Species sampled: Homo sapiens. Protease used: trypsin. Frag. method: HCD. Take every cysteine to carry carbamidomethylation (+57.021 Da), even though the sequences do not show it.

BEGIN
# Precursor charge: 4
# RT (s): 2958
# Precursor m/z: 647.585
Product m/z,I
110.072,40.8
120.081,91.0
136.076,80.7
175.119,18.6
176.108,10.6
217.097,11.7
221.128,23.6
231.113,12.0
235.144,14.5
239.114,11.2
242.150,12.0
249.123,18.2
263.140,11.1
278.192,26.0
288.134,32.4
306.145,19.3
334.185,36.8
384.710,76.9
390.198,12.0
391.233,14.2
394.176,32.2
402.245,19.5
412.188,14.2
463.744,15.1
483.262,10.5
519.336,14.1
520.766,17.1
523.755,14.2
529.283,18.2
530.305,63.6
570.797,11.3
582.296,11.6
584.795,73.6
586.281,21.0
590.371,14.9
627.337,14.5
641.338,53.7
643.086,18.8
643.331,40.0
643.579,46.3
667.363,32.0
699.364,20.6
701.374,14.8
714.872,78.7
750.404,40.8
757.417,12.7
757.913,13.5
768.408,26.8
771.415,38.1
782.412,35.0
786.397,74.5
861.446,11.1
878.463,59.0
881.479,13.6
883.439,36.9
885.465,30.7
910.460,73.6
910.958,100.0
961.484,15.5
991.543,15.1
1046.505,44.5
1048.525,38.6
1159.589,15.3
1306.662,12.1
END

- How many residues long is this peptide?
  Its length is 20 residues.

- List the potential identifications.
  RRQEELNNQLFLYDTHQNLR (99%)

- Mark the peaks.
  910.958 b14++ isotope, 120.081 imm(F), 136.076 imm(Y), 714.872 b11++, 384.710 y6++, 584.795 b9++, 910.460 b14++, 530.305 y4+, 641.338 b10++, 643.579 parent-NH3++++ isotope, 1046.505 y8+, 750.404 y6-H2O+, 110.072 imm(H), 643.331 parent-NH3++++, 771.415 b12++, 883.439 y7+, 334.185 y5++, 667.363 y5+, 768.408 y6+, 402.245 y3+, 643.086 parent-H2O++++, 175.119 y1+, 520.766 b8++, 1159.589 y9+, 463.744 b7++, 701.374 y11-H2O++, 523.755 y8++, 1306.662 y10+, 390.198 b9+++, 242.150 int(QL), 239.114 int(TH)